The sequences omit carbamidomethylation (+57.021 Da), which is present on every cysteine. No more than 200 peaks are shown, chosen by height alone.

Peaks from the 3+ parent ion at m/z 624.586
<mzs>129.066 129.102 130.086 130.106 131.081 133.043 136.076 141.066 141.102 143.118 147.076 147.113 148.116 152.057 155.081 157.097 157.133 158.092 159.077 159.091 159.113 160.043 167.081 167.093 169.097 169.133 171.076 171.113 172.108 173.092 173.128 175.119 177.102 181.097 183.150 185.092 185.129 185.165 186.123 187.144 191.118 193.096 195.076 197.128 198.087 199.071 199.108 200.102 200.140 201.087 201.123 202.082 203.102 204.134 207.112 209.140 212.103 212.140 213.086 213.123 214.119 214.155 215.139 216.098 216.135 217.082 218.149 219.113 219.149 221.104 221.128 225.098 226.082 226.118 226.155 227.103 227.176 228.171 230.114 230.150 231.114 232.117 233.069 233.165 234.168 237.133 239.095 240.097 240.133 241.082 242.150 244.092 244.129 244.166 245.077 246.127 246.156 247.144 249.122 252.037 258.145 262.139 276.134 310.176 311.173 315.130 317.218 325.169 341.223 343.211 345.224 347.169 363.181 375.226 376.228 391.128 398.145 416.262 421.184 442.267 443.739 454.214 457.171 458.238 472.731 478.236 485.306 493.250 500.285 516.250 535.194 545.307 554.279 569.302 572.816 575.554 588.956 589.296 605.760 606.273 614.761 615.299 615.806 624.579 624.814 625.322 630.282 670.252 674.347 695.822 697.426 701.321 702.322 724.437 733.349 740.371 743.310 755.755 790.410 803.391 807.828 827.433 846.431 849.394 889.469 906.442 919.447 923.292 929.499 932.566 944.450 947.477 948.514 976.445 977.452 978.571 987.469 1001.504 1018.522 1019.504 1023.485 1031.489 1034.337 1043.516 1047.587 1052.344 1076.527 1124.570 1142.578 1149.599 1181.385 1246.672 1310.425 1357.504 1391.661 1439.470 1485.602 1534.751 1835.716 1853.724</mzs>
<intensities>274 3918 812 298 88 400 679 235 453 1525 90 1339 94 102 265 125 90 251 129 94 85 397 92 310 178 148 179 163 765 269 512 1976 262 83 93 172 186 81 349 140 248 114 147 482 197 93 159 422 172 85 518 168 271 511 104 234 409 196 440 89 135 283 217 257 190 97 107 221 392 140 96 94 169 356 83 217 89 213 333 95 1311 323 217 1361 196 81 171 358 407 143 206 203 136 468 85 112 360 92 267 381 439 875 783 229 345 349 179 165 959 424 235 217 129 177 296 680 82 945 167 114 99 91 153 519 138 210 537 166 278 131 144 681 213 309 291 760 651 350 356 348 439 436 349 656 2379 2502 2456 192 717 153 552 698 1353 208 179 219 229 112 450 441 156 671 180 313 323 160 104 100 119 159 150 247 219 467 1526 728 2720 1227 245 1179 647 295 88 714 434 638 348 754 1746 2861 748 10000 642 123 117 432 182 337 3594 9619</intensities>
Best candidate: QEEKEEEEEEEAVAR with a calcium ion in place of two protons (+37.947 Da); the site is not settled
Estimated probability: 0.40
Other candidates: none found
Neutral mass: 1870.736 Da
Annotated peaks: 158.092: y_1-17, 175.119: y_1, 230.114: a_2, 240.097: b_2-18, 241.082: b_2-17, 246.156: y_2, 249.122: b_4-18(2+), 345.224: y_3, 416.262: y_4, 545.307: y_5, 670.252: y_11-18(2+), 674.347: y_6, 743.310: y_12(2+), 755.755: b_12-17(2+), 803.391: y_7, 807.828: y_13(2+), 923.292: b_7-17, 1052.344: b_8-17, 1181.385: b_9-17, 1310.425: b_10-17, 1357.504: y_11, 1439.470: b_11-17, 1485.602: y_12

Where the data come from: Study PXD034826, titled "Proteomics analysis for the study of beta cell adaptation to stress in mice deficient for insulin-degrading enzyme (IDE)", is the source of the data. The biological source of the sample is Mus musculus. The sample: strain: NOD; material: pancreatic islets. Protein cleavage by trypsin. Spectra were acquired on timsTOF. Where isotope peaks gave a fragment's charge, it was converted to its singly charged m/z.